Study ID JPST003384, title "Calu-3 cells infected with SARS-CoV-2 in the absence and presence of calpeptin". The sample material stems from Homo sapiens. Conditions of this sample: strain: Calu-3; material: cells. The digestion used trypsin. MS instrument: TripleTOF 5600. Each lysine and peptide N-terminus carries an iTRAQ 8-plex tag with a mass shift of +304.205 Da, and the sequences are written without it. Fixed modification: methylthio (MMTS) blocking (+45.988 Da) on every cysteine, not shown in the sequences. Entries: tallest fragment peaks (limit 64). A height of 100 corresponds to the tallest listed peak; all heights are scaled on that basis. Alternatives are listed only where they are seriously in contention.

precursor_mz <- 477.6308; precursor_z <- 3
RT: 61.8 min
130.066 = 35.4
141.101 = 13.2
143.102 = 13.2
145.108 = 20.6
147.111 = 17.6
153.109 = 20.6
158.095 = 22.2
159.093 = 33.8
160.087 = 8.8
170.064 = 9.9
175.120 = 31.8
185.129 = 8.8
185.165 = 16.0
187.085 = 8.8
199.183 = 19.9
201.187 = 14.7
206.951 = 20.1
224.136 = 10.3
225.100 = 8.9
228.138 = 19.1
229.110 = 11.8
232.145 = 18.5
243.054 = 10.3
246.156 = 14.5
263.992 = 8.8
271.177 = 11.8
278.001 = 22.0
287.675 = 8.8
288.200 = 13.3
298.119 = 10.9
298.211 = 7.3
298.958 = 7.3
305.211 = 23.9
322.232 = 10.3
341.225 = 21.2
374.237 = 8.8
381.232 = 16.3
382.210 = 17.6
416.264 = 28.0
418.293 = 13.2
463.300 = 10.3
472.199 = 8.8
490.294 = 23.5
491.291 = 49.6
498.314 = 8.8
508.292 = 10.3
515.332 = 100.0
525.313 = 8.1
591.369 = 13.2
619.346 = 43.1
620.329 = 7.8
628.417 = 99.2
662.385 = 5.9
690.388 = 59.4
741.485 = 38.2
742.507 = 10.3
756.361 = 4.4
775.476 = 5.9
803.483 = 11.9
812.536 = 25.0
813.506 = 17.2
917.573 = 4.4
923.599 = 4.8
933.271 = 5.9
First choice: WQALLVQIR
Reliability: confident
Modifications: only the fixed ones; Monoisotopic mass: 1429.8712 Da; Mass error: -0.5 ppm; Intensity explained: 52%; Cleavages seen: 8 of 8; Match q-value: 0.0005; Organism: Homo sapiens
Labelled peaks:
175.120  y(1)
288.200  y(2)
416.264  y(3)
515.332  y(4)
628.417  y(5)
741.485  y(6)
812.536  y(7)
491.291  b(1)
619.346  b(2)
690.388  b(3)
803.483  b(4)
158.095  y(1)-NH3
271.177  y(2)-NH3
463.300  a(1)
662.385  a(3)
775.476  a(4)
185.129  int(AL)
298.211  int(ALL)
159.093  imm(W)
305.211  tag ion